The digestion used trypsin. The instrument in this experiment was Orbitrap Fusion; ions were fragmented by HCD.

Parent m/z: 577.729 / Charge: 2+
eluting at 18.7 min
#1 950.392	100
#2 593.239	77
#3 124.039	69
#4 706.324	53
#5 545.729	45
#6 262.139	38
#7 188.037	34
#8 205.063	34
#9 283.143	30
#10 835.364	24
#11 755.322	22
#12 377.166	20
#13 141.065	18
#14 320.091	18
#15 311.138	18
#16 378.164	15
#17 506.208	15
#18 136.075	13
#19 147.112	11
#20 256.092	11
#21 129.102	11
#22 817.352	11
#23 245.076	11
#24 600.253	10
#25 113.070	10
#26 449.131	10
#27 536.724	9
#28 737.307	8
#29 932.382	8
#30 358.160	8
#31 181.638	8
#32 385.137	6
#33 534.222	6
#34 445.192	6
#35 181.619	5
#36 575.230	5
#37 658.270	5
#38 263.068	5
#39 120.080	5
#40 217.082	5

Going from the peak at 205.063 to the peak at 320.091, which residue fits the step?
Delta = 115.028; match: aspartate (D) (residue mass 115.027).

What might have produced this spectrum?
GM[+15.9949]DELSEDDK
Confidence in the match: 0.99
Alternative assignments: none found

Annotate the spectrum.
147.112 → y1 +K
262.139 → y2 +D
377.166 → y3 +D
506.208 → y4 +E
593.239 → y5 +S
706.324 → y6 +L
835.364 → y7 +E
950.392 → y8 +D
205.063 → b2 +GM[+15.9949]
320.091 → b3 +D
449.131 → b4 +E
129.102 → y1-H2O
575.230 → y5-H2O
817.352 → y7-H2O
932.382 → y8-H2O
141.065 → b2-CH4SO
256.092 → b3-CH4SO
385.137 → b4-CH4SO
545.729 → parent-CH4SO 2+
217.082 → int(SE)
245.076 → int(DE)
263.068 → int(M[+15.9949]D)
358.160 → int(DEL)
445.192 → int(DELS)

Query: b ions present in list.
b2, b3 and b4.

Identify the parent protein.
ATP synthase subunit beta-1, mitochondrial (At5g08670, P83483), residues 469 to 478; it is shared, with other genes numbering 4.

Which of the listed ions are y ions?
y1, y2, y3, y4, y5, y6, y7 and y8.

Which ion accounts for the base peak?
You are looking at y8 at m/z 950.392, which corresponds to the last 8 residues (DELSEDDK), charge 1+.